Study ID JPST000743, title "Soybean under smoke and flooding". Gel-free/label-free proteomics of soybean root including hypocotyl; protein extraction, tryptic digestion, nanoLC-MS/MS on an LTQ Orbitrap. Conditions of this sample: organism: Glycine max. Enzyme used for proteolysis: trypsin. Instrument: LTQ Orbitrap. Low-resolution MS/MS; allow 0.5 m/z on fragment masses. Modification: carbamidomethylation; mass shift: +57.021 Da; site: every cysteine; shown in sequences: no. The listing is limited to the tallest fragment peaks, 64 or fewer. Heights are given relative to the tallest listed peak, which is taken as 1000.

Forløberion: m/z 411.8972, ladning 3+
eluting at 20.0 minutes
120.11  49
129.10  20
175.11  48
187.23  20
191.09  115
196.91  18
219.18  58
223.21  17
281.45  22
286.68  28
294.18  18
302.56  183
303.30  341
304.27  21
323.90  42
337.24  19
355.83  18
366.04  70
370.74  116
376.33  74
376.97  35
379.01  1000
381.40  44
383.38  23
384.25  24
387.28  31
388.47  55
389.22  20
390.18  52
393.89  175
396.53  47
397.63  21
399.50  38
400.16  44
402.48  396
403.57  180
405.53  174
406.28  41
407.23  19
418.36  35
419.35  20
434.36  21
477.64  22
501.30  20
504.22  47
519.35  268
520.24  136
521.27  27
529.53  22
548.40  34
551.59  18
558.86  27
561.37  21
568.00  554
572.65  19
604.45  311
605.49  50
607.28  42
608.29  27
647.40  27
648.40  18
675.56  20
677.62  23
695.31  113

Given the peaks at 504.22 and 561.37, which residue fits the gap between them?
Delta = 57.15; match: glycine (G) (residue mass 57.02).

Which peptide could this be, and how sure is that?
1. VPAVHGPVVACK (prob. 90%)

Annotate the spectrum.
y(11)^3 or b(8)^2 379.01
y(8)^2 434.36
b(5) 504.22
y(10)^2 519.35
b(6) 561.37
y(11)^2 568.00

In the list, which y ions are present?
y8, y10 and y11.

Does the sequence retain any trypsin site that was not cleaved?
The peptide contains none.

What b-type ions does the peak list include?
b5 and b6.